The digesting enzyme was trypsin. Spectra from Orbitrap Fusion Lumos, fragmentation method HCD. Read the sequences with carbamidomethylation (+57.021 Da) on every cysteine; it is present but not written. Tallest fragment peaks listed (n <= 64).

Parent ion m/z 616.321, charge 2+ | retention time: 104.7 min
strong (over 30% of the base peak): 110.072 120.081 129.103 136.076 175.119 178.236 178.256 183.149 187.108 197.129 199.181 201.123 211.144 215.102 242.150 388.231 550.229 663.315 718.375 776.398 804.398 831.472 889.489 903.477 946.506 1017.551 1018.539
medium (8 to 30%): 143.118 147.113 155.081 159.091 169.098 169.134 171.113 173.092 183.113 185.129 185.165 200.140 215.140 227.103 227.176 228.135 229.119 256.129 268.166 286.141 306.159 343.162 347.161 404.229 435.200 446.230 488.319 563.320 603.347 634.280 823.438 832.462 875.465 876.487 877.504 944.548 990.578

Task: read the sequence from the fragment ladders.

The precursor ion at m/z 616.321 carries charge 2+, so its neutral mass is 1230.627 Da.

y ladder, read from the C-terminal end, beginning with water plus a proton (19.018):
y1 175.119: +156.101 = R
y2 306.159: +131.040 = M
y3 435.200: +129.041 = E
y4 550.229: +115.029 = D
y5 663.315: +113.086 = L/I
y6 776.398: +113.083 = L/I
y7 889.489: +113.091 = L/I
y8 946.506: +57.017 = G
y9 1017.551: +71.045 = A
Remainder from the last y ion to MH+: 214.08 = a gap consistent with D + V

b ions, from the N-terminus, starting at a proton (1.007):
b2 215.102: +214.095 = a gap consistent with D + V
b3 286.141: +71.039 = A
b4 343.162: +57.021 = G

Sequence with mass gaps: {214.095}AGLLLDEMR. Read L as L or I.

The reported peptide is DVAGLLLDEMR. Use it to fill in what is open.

DV weighs 214.095, for the gap of 214.095.
Its calculated mass is 1230.628 Da, and the precursor gives 1230.627.

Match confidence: 99%
Fragment annotation: 175.119 is y(1)+; 187.108 is a(2)+; 215.102 is b(2)+; 228.135 is int VAG; 242.150 is int AGL; 286.141 is b(3)+; 306.159 is y(2)+; 343.162 is b(4)+; 435.200 is y(3)+; 550.229 is y(4)+; 663.315 is y(5)+; 776.398 is y(6)+; 889.489 is y(7)+; 946.506 is y(8)+; 1017.551 is y(9)+